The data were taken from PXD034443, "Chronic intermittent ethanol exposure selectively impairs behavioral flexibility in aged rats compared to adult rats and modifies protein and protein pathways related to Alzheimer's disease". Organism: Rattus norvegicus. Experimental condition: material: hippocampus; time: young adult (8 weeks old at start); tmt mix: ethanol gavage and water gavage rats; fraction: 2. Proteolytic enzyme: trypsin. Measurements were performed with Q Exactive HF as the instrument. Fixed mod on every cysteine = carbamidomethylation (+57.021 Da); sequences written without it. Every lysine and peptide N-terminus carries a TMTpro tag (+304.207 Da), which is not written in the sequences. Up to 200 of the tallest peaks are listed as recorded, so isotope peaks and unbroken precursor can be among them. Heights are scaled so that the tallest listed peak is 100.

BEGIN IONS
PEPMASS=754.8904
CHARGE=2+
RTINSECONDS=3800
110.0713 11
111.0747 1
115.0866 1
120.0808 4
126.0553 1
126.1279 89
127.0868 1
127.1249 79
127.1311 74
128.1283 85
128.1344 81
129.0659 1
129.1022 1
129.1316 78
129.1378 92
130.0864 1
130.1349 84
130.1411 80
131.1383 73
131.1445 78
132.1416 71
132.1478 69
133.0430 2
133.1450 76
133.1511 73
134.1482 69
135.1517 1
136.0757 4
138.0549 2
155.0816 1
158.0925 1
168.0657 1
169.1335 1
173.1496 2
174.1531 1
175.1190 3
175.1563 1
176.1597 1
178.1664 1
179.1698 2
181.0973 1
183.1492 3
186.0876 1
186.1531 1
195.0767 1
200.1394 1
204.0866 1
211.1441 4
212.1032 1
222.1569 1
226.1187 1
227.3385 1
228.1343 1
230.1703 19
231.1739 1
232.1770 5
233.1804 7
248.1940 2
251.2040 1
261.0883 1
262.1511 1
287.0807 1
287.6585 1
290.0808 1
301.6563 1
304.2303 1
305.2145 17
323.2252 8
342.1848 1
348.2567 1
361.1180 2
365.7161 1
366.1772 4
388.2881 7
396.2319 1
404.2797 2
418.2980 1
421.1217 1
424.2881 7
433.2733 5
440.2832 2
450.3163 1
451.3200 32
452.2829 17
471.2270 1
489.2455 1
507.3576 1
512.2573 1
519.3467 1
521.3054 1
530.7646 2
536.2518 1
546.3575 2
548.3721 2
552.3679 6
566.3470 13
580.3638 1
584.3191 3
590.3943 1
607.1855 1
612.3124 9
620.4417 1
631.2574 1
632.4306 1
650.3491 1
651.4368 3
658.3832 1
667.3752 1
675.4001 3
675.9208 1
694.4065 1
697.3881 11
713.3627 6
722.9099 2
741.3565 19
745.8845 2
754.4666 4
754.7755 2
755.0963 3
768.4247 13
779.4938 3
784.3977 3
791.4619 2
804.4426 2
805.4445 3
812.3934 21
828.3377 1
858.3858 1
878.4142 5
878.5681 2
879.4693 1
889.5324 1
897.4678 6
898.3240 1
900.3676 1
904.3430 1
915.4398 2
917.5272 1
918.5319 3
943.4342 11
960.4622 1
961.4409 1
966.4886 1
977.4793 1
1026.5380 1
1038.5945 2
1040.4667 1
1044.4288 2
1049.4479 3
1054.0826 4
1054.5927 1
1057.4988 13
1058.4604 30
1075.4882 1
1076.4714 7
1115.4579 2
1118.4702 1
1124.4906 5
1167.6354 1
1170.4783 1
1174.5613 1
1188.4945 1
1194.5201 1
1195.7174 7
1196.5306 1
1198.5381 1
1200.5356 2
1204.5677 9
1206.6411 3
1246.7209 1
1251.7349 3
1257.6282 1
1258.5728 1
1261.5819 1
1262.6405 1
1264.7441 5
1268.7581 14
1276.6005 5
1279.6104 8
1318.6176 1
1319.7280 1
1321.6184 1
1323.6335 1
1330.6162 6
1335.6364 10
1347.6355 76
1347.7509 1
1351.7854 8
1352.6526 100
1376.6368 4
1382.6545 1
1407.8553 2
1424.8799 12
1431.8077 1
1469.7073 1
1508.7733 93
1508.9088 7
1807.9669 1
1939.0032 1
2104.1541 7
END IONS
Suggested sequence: FCEAMDK (high, 99%)
PTMs: only the fixed ones
Calculated mass: 1507.7660 Da
Precursor mass error: +0.2 ppm
Intensity explained: 75%
Backbone bonds with an ion: 6 of 6
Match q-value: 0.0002
Protein's organism: Rattus norvegicus
Observed mass: 1507.766 Da
Order not shown by the fragments: none
Labelled peaks: 120.0808 is F immonium, 126.1279 is reporter ion, 127.1249 is reporter ion, 127.1311 is reporter ion, 128.1283 is reporter ion, 128.1344 is reporter ion, 129.1316 is reporter ion, 129.1378 is reporter ion, 130.1349 is reporter ion, 130.1411 is reporter ion, 131.1383 is reporter ion, 131.1445 is reporter ion, 132.1416 is reporter ion, 132.1478 is reporter ion, 133.0430 is C(cam) immonium, 133.1450 is reporter ion, 133.1511 is reporter ion, 134.1482 is reporter ion, 135.1517 is reporter ion, 305.2145 is intact tag, 361.1180 is int CEA, 424.2881 is a(1), 451.3200 is y(1), 452.2829 is b(1), 566.3470 is y(2), 584.3191 is a(2), 612.3124 is b(2), 697.3881 is y(3), 713.3627 is a(3), 741.3565 is b(3), 745.8845 is parent-H2O²⁺, 768.4247 is y(4), 784.3977 is a(4), 812.3934 is b(4), 897.4678 is y(5), 915.4398 is a(5), 943.4342 is b(5), 1057.4988 is y(6), 1058.4604 is b(6), 1508.7733 is parent